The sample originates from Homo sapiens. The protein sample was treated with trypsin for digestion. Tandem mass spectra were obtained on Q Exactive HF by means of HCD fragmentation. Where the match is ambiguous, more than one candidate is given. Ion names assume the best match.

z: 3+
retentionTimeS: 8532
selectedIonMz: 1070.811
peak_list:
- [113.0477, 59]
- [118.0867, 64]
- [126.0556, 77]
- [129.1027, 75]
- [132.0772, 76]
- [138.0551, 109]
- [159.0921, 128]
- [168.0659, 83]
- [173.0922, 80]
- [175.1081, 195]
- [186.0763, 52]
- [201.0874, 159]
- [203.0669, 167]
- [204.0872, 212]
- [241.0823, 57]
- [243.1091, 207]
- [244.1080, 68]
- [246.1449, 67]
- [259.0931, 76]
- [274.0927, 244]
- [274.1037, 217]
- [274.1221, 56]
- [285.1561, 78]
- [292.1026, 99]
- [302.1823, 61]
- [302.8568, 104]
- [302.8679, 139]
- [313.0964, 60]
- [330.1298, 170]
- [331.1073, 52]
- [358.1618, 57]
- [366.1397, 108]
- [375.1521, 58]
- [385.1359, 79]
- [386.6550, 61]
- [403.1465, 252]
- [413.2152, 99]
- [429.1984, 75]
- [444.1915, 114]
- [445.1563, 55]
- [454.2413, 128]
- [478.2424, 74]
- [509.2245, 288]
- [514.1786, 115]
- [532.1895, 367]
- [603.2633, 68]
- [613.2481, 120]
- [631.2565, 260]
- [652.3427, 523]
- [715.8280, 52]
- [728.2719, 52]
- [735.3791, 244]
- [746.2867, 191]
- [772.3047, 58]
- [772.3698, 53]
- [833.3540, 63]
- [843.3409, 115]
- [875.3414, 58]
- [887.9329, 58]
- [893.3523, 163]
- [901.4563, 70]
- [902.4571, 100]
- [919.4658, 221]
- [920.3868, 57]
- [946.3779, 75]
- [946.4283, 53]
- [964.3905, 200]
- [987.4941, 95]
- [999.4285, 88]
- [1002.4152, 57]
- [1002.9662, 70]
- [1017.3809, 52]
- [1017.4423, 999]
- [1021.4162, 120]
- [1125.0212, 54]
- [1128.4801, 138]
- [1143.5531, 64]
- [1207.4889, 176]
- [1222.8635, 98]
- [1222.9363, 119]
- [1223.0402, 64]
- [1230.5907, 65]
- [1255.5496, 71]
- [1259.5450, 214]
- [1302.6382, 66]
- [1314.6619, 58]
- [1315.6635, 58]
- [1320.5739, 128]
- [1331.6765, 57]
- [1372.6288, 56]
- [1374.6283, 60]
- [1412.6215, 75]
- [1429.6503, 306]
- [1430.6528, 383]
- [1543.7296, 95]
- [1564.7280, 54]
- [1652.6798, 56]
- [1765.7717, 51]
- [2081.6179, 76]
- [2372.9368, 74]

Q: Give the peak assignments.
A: 118.0867 = y1, 175.1081 = y2, 246.1449 = y3, 454.2413 = y5, 652.3427 = y7, 833.3540 = y8, 920.3868 = y9, 1017.4423 = y10, 509.2245 = y10(2+), 1259.5450 = y12, 1372.6288 = y13, 1429.6503 = y14, 203.0669 = b2, 274.1037 = b3, 403.1465 = b4, 532.1895 = b5, 631.2565 = b6, 746.2867 = b7, 893.3523 = b8, 964.3905 = b9, 1021.4162 = b10, 1207.4889 = b11, 1320.5739 = b12, 735.3791 = y8-H3PO4, 919.4658 = y10-H3PO4, 999.4285 = y10-H2O, 1128.4801 = y11-NH3, 1331.6765 = y14-H3PO4, 1412.6215 = y14-NH3, 385.1359 = b4-H2O, 514.1786 = b5-H2O, 613.2481 = b6-H2O, 728.2719 = b7-H2O, 875.3414 = b8-H2O, 946.3779 = b9-H2O, 375.1521 = a4, 603.2633 = a6, 173.0922 = int(AE-CO), 201.0874 = int(AE), 241.0823 = int(EE-H2O), 243.1091 = int(NQ), 244.1080 = int(GW), 259.0931 = int(EE), 274.1221 = int(LC(cam)), 285.1561 = int(GLN), 330.1298 = int(AEE), 358.1618 = int(EEV), 413.2152 = int(GLNQ), 429.1984 = int(AEEV), 445.1563 = int(DAEE), 478.2424 = int(PTHAA), 159.0921 = imm W, 1430.6528 = y14 13C

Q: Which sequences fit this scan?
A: SDAEEVDFAGWLC(cam)STIGLNQPST(ph)PTHAAGV
Estimated confidence: high, 98%

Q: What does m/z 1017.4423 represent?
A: It is y10 at m/z 1017.4423: the last 10 residues (PSTPTHAAGV), charge 1+.